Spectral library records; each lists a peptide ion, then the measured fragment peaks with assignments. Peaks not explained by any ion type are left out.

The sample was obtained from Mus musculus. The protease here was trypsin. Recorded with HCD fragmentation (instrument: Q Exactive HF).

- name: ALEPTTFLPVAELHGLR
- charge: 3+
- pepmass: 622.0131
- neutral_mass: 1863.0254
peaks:
120.081: 73.54 imm(F)
143.118: 2.76 int(VA-28)
157.133: 69.48 a2
169.133: 16.67 int(PV-28)
171.112: 13.18 int(VA)
175.119: 43.19 y1
181.096: 11.69 int(PT-18)
183.149: 10.46 int(LP-28)
185.128: 44.75 b2
197.127: 11.54 int(PV)
199.108: 10.49 int(PT)
211.144: 6.32 int(LP)
215.138: 5.75 int(LE-28)
221.128: 11.19 int(TF-28)
233.164: 16.33 int(FL-28)
243.134: 3.33 int(LE)
249.123: 12.45 int(TF)
261.158: 8.87 int(FL)
268.164: 3.06 int(PVA)
271.177: 6.36 y2-17
282.144: 15.97 int(PTT-18)
288.202: 17.47 y2
300.154: 15.56 int(PTT)
345.225: 10.70 y3
398.224: 3.37 y7(2+)
447.223: 14.77 int(PTTF)
482.282: 13.31 y4
496.287: 28.39 y9(2+)
552.826: 6.28 y10(2+)
560.306: 5.71 int(PTTFL)
595.368: 13.37 y5
724.407: 11.01 y6
795.446: 25.54 y7
894.506: 19.01 y8
974.526: 6.95 y9-17
991.562: 100.00 y9
1104.653: 13.79 y10
1251.708: 5.74 y11
Confidence in the match: 99%

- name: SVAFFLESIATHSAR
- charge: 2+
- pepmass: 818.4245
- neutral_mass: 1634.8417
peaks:
120.081: 82.32 imm(F)
158.092: 2.87 y1-17
159.112: 66.02 a2
169.097: 7.06 b2-18
171.112: 7.16 int(VA)
173.128: 7.57 int(SI-28)
175.119: 29.20 y1
183.112: 3.04 int(SI-18)
187.107: 87.01 b2
191.117: 19.74 int(AF-28)
201.123: 10.82 int(SI)
215.138: 11.11 int(LE-28)
219.112: 26.90 int(AF)
233.164: 19.12 int(FL-28)
240.133: 12.83 b3-18
243.133: 7.43 int(LE)
246.154: 5.25 y2
258.144: 100.00 b3
261.158: 15.41 int(FL)
267.148: 16.28 int(FF-28)
295.144: 15.49 int(FF)
316.163: 7.96 y3-17
333.187: 12.92 y3
366.180: 22.35 int(AFF)
377.215: 15.83 a4
387.203: 11.59 b4-18
390.200: 6.17 int(FLE)
405.213: 21.55 b4
453.216: 6.01 y4-17
470.244: 17.08 y4
477.246: 5.60 y9-18(2+)
479.262: 5.56 int(AFFL)
524.284: 7.28 a5
534.265: 11.76 b5-18
552.280: 7.06 b5
554.265: 3.02 y5-17
571.294: 26.61 y5
616.322: 6.60 y11(2+)
642.330: 57.81 y6
725.373: 3.05 y13(2+)
755.414: 23.99 y7
842.444: 76.17 y8
953.475: 10.89 y9-18
971.486: 97.02 y9
1084.570: 92.53 y10
1213.631: 2.91 y11-18
1214.619: 3.36 y11-17
1231.639: 78.81 y11
1378.706: 21.47 y12
1449.740: 14.92 y13
Confidence in the match: 99%